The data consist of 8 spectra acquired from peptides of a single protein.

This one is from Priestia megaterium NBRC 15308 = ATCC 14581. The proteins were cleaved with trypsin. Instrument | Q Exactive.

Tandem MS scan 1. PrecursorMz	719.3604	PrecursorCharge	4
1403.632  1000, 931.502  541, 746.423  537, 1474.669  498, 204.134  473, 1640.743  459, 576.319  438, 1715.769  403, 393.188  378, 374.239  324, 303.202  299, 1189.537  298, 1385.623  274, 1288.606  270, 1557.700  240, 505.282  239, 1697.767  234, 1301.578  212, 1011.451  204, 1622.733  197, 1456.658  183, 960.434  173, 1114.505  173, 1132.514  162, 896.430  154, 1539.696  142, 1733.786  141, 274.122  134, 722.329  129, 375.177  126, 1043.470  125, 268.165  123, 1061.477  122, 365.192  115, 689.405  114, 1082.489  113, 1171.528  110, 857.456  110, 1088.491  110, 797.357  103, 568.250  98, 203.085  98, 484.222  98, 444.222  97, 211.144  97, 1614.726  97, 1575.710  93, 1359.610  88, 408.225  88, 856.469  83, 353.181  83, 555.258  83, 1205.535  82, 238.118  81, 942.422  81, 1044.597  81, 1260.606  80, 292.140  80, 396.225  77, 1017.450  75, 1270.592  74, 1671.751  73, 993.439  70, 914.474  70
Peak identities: [(204.13, "y2 +GK"), (303.20, "y3 +V"), (374.24, "y4 +A"), (505.28, "y5 +M"), (576.32, "y6 +A"), (689.41, "y7 +I"), (746.42, "y8 +G"), (931.50, "y10 +GQ"), (393.19, "b4"), (960.43, "b9"), (1061.48, "b10 +T"), (1132.51, "b11 +A"), (1189.54, "b12 +G"), (1288.61, "b13 +V"), (1403.63, "b14 +D"), (1474.67, "b15 +A"), (1575.71, "b16 +T"), (1733.79, "b18 +TG"), (857.46, "y9-NH3"), (914.47, "y10-NH3"), (238.12, "b3-H2O"), (375.18, "b4-H2O"), (942.42, "b9-H2O"), (1043.47, "b10-H2O"), (1114.51, "b11-H2O"), (1171.53, "b12-H2O"), (1270.59, "b13-H2O"), (1385.62, "b14-H2O"), (1456.66, "b15-H2O"), (1557.70, "b16-H2O"), (1715.77, "b18-H2O"), (365.19, "a4"), (1260.61, "a13"), (203.09, "int AM"), (211.14, "int PL"), (268.17, "int GPL"), (274.12, "int AMA"), (292.14, "int PGH"), (396.23, "int PLGQ"), (568.25, "int PEFGH")]
Best match: TPGHPEFGHTAGVDATTGPLGQGIAMAVGK
Certainty: 99%

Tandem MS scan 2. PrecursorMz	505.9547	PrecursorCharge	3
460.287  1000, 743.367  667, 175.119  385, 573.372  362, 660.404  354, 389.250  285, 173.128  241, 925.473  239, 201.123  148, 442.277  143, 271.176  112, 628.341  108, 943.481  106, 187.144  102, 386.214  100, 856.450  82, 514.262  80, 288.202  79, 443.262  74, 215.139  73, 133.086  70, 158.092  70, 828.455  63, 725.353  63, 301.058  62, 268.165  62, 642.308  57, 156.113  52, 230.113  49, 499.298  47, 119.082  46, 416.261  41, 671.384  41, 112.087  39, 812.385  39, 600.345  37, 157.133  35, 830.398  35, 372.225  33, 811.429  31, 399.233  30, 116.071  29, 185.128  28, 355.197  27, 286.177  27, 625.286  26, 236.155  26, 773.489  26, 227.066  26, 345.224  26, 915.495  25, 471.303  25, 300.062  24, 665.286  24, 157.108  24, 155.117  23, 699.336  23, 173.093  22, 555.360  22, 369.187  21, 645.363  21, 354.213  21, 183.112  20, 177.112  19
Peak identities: [(175.12, "y1 +R"), (288.20, "y2 +I"), (389.25, "y3 +T"), (460.29, "y4 +A"), (573.37, "y5 +I"), (660.40, "y6 +S"), (773.49, "y7 +L"), (230.11, "b2 +TQ"), (386.21, "b3 +R"), (499.30, "b4 +I"), (628.34, "b5 +E"), (743.37, "b6 +D"), (856.45, "b7 +L"), (943.48, "b8 +S"), (157.11, "y1-H2O"), (158.09, "y1-NH3"), (271.18, "y2-NH3"), (372.23, "y3-NH3"), (442.28, "y4-H2O"), (443.26, "y4-NH3"), (555.36, "y5-H2O"), (369.19, "b3-NH3"), (725.35, "b6-H2O"), (925.47, "b8-H2O"), (471.30, "a4"), (600.35, "a5"), (828.46, "a7"), (157.13, "int IA-CO"), (173.09, "int AT"), (173.13, "int LS-CO"), (183.11, "int LS-H2O"), (185.13, "int IA"), (187.14, "int TI-CO"), (201.12, "int LS"), (215.14, "int TI"), (268.17, "int IAT-H2O"), (286.18, "int IAT"), (399.23, "int RIE"), (514.26, "int RIED"), (112.09, "Imm-R-NH3")]
Best match: TQRIEDLSIATIR
Certainty: 99%

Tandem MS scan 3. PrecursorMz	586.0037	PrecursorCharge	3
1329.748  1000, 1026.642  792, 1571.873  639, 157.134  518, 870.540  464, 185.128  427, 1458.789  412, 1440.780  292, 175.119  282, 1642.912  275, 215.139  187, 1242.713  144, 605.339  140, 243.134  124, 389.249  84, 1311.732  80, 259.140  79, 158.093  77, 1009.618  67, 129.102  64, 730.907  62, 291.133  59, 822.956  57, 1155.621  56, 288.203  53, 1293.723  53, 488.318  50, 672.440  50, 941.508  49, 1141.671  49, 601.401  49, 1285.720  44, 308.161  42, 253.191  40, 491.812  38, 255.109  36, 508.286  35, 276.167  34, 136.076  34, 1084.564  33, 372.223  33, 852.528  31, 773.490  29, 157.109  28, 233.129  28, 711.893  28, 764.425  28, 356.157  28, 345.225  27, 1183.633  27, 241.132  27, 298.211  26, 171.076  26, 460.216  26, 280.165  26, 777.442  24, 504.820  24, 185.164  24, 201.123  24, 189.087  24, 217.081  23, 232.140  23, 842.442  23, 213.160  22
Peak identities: [(175.12, "y1 +R"), (276.17, "y2 +T"), (389.25, "y3 +L"), (488.32, "y4 +V"), (601.40, "y5 +L"), (672.44, "y6 +A"), (773.49, "y7 +T"), (870.54, "y8 +P"), (1026.64, "y9 +R"), (1141.67, "y10 +D"), (1242.71, "y11 +T"), (1329.75, "y12 +S"), (1458.79, "y13 +E"), (1571.87, "y14 +L"), (1642.91, "y15 +A"), (185.13, "b2 +LA"), (298.21, "b3 +L"), (1084.56, "b10"), (157.11, "y1-H2O"), (158.09, "y1-NH3"), (259.14, "y2-NH3"), (372.22, "y3-NH3"), (852.53, "y8-H2O"), (1009.62, "y9-NH3"), (504.82, "y9-H2O^2+"), (1311.73, "y12-H2O"), (1440.78, "y13-H2O"), (777.44, "y14-H2O^2+"), (157.13, "a2"), (171.08, "int ST-H2O"), (185.16, "int LV-CO"), (189.09, "int ST"), (213.16, "int LV"), (215.14, "int LT"), (217.08, "int ES"), (243.13, "int LE"), (460.22, "int STDR")]
Best match: LALESTDRPTALVLTR
Certainty: 99%

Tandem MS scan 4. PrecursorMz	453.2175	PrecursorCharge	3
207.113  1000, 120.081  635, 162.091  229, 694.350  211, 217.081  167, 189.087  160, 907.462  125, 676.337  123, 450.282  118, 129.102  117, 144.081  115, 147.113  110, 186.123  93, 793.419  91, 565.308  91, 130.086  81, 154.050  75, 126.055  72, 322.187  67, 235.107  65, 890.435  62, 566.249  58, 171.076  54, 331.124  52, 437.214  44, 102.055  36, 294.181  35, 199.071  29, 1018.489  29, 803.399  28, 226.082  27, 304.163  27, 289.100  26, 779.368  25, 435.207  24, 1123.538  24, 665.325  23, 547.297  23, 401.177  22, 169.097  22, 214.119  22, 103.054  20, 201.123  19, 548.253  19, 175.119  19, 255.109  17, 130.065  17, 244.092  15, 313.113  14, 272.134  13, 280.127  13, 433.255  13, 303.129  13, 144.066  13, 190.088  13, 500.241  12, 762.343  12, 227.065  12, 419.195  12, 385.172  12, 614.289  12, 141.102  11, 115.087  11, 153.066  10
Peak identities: [(147.11, "y1 +K"), (294.18, "y2 +F"), (450.28, "y3 +R"), (565.31, "y4 +D"), (694.35, "y5 +E"), (793.42, "y6 +V"), (907.46, "y7 +N"), (1123.54, "y9 +SE"), (235.11, "b2 +SF"), (129.10, "y1-H2O"), (130.09, "y1-NH3"), (433.26, "y3-NH3"), (547.30, "y4-H2O"), (676.34, "y5-H2O"), (890.44, "y7-NH3"), (1018.49, "y8-H2O"), (207.11, "a2"), (186.12, "int NV-CO"), (189.09, "int SE-CO"), (199.07, "int SE-H2O"), (214.12, "int NV"), (217.08, "int SE"), (226.08, "int EN-H2O"), (244.09, "int EN"), (272.13, "int DR"), (313.11, "int SEN-H2O"), (331.12, "int SEN"), (401.18, "int EDR"), (102.06, "Imm-E"), (120.08, "Imm-F")]
Best match: SFSENVEDRFK
Certainty: 99%

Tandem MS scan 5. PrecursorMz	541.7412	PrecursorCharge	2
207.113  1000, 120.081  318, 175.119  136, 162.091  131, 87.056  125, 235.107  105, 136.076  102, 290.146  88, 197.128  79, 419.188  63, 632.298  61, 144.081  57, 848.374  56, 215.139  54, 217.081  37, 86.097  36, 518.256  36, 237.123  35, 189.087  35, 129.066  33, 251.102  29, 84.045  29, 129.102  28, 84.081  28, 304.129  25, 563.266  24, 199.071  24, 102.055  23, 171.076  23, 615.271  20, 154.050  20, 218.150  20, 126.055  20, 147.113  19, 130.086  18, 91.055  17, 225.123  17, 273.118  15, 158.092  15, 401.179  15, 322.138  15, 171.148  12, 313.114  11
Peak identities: [(175.12, "y1 +R"), (290.15, "y2 +D"), (419.19, "y3 +E"), (518.26, "y4 +V"), (632.30, "y5 +N"), (848.37, "y7 +SE"), (235.11, "b2 +SF"), (322.14, "b3 +S"), (158.09, "y1-NH3"), (273.12, "y2-NH3"), (401.18, "y3-H2O"), (615.27, "y5-NH3"), (304.13, "b3-H2O"), (207.11, "a2"), (189.09, "int SE-CO"), (199.07, "int SE-H2O"), (217.08, "int SE"), (84.05, "Imm-E-H2O"), (87.06, "Imm-N"), (102.06, "Imm-E"), (120.08, "Imm-F")]
Best match: SFSENVEDR
Certainty: 99%

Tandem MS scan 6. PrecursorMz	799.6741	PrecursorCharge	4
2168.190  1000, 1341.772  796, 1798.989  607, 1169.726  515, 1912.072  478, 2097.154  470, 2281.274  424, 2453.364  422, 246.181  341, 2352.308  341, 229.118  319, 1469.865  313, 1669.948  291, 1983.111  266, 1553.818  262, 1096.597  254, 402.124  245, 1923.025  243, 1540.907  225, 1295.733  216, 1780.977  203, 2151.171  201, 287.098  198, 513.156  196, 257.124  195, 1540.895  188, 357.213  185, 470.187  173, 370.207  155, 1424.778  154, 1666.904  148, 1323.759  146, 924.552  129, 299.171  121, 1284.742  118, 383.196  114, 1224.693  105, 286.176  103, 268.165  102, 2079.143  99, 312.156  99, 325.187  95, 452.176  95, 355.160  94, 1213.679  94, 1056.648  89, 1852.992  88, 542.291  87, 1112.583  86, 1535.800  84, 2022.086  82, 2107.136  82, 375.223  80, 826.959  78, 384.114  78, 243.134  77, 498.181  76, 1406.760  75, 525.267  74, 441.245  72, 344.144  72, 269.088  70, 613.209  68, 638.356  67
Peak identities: [(246.18, "y2 +VK"), (375.22, "y3 +E"), (1056.65, "y9"), (1169.73, "y10 +L"), (1284.74, "y11 +D"), (1341.77, "y12 +G"), (1469.87, "y13 +K"), (1540.91, "y14 +A"), (1669.95, "y15 +E"), (1798.99, "y16 +E"), (1912.07, "y17 +I"), (1983.11, "y18 +A"), (2097.15, "y19 +N"), (2168.19, "y20 +A"), (2281.27, "y21 +I"), (2352.31, "y22 +A"), (2453.36, "y23 +T"), (229.12, "b2 +VE"), (344.14, "b3 +D"), (357.21, "y3-H2O"), (1323.76, "y12-H2O"), (826.96, "y15-NH3^2+"), (1780.98, "y16-H2O"), (2079.14, "y19-H2O"), (2151.17, "y20-NH3"), (498.18, "b5-NH3"), (613.21, "b6-NH3"), (243.13, "int IE"), (257.12, "int ANA"), (268.17, "int LTA-H2O"), (286.18, "int LTA"), (287.10, "int DGN"), (299.17, "int IAN"), (370.21, "int AIAN"), (402.12, "int DGND")]
Best match: VEDGNDLTAIANAIEEAKGDLTRPTLIEVK
Certainty: 99%

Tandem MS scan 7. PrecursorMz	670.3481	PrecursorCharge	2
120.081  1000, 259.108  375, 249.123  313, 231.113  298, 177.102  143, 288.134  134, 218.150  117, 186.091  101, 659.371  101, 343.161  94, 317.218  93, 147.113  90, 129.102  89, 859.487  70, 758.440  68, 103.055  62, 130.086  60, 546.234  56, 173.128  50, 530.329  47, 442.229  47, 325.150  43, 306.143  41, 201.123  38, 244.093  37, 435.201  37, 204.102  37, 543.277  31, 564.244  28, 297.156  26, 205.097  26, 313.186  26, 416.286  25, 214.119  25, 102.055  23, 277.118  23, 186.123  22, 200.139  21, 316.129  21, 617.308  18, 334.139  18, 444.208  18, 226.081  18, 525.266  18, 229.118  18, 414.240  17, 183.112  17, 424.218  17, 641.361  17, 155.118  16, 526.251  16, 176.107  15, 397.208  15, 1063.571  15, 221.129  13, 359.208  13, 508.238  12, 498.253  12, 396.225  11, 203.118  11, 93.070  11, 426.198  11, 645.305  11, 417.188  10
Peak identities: [(147.11, "y1 +K"), (218.15, "y2 +A"), (317.22, "y3 +V"), (416.29, "y4 +V"), (530.33, "y5 +N"), (659.37, "y6 +E"), (758.44, "y7 +V"), (859.49, "y8 +T"), (1063.57, "y10 +GF"), (277.12, "b2 +EF"), (334.14, "b3 +G"), (129.10, "y1-H2O"), (130.09, "y1-NH3"), (200.14, "y2-H2O"), (201.12, "y2-NH3"), (641.36, "y6-H2O"), (259.11, "b2-H2O"), (316.13, "b3-H2O"), (564.24, "b5-H2O"), (102.06, "a1"), (249.12, "a2"), (306.14, "a3"), (177.10, "int FG-CO"), (186.12, "int NV-CO"), (205.10, "int FG"), (214.12, "int NV"), (226.08, "int EN-H2O"), (229.12, "int VE"), (244.09, "int EN"), (313.19, "int NVV"), (325.15, "int VEN-H2O"), (343.16, "int VEN"), (442.23, "int VENV"), (444.21, "int TVEN"), (120.08, "Imm-F")]
Best match: EFGFTVENVVAK
Certainty: 99%

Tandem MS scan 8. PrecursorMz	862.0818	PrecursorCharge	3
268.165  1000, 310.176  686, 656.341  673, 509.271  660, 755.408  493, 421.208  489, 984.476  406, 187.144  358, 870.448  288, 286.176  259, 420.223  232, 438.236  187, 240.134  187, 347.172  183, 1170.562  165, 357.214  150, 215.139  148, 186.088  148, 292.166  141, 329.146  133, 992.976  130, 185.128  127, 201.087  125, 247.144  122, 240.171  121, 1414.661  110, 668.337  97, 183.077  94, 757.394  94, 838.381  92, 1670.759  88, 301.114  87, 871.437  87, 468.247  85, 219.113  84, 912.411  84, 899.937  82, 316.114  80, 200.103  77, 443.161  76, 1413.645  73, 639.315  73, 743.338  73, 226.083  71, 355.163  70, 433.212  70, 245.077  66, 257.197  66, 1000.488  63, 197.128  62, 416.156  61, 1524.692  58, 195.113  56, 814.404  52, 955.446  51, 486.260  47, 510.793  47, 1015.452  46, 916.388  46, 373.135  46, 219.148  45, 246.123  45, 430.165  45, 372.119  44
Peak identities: [(310.18, "y2 +YK"), (438.24, "y3 +Q"), (509.27, "y4 +A"), (656.34, "y5 +F"), (755.41, "y6 +V"), (870.45, "y7 +D"), (984.48, "y8 +N"), (1170.56, "y9 +W"), (1413.65, "y11 +NE"), (1670.76, "y13 +KE"), (899.94, "y14^2+ +K"), (286.18, "b3 +ATI"), (357.21, "b4 +A"), (486.26, "b5 +E"), (1414.66, "b13"), (292.17, "y2-H2O"), (420.22, "y3-H2O"), (421.21, "y3-NH3"), (639.32, "y5-NH3"), (1524.69, "y12-H2O"), (955.45, "y15-NH3^2+"), (268.17, "b3-H2O"), (468.25, "b5-H2O"), (183.08, "int AE-H2O"), (185.13, "int IA"), (186.09, "int GQ"), (187.14, "int TI-CO"), (197.13, "int TI-H2O"), (200.10, "int AQ"), (201.09, "int AE"), (215.14, "int TI"), (219.11, "int FA"), (219.15, "int VF-CO"), (245.08, "int ED"), (247.14, "int VF"), (257.20, "int KK"), (301.11, "int DGQ"), (316.11, "int AED"), (329.15, "int NDV"), (347.17, "int FAQ"), (373.14, "int ENE"), (416.16, "int WND"), (433.21, "int DVFA")]
Best match: ATIAEDGQKKENEWNDVFAQYK
Certainty: 99%

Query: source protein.
Transketolase (tkt, A0A0B6ALW7).

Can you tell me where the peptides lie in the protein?
TQRIEDLSIATIR (2-14), TPGHPEFGHTAGVDATTGPLGQGIAMAVGK (99-128), SFSENVEDR (198-206), SFSENVEDRFK (198-208), VEDGNDLTAIANAIEEAKGDLTRPTLIEVK (217-246), ATIAEDGQKKENEWNDVFAQYK (299-320), LALESTDRPTALVLTR (506-521), EFGFTVENVVAK (650-661).

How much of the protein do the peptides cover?
A total of 134 of 668 residues (20%).